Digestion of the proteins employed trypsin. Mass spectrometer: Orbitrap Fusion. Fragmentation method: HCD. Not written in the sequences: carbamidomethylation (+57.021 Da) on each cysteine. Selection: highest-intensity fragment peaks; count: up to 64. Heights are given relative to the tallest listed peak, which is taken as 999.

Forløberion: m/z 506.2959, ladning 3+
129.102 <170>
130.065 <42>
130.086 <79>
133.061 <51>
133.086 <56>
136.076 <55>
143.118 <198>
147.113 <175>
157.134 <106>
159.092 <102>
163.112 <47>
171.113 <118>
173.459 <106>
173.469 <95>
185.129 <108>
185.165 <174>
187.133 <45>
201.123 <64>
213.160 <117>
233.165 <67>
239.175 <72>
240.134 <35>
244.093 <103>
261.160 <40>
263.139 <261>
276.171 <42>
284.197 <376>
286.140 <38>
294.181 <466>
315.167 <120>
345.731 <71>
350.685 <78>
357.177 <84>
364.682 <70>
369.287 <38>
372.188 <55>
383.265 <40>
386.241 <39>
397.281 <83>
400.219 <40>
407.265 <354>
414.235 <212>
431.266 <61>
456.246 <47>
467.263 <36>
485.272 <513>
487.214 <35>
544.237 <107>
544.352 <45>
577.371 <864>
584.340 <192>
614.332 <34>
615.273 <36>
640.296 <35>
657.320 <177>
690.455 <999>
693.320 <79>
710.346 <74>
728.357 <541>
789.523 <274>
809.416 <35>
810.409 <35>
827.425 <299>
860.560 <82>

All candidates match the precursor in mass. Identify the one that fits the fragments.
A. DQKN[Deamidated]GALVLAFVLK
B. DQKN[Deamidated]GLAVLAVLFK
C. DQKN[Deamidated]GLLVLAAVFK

Pick B, DQKN[Deamidated]GLAVLAVLFK. Matches among the b and y ions: 13 for A, 16 for B and 8 for C.

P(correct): 0.98
Identified fragments: 147.113 (y1), 294.181 (y2), 407.265 (y3), 577.371 (y5), 690.455 (y6), 345.731 (y6++), 789.523 (y7), 860.560 (y8), 244.093 (b2), 372.188 (b3), 487.214 (b4), 544.237 (b5), 657.320 (b6), 728.357 (b7), 364.682 (b7++), 827.425 (b8), 129.102 (y1-H2O), 130.086 (y1-NH3), 276.171 (y2-H2O), 640.296 (b6-NH3), 710.346 (b7-H2O), 809.416 (b8-H2O), 143.118 (internal-GL-CO), 157.134 (internal-LA-CO), 171.113 (internal-GL), 185.129 (internal-LA), 185.165 (internal-VL-CO), 213.160 (internal-VL), 233.165 (internal-LF-CO), 261.160 (internal-LF), 284.197 (internal-LAV), 286.140 (internal-N[Deamidated]GL), 357.177 (internal-N[Deamidated]GLA), 383.265 (internal-VLAV), 397.281 (internal-LAVL), 414.235 (internal-KN[Deamidated]GL), 431.266 (internal-AVLF)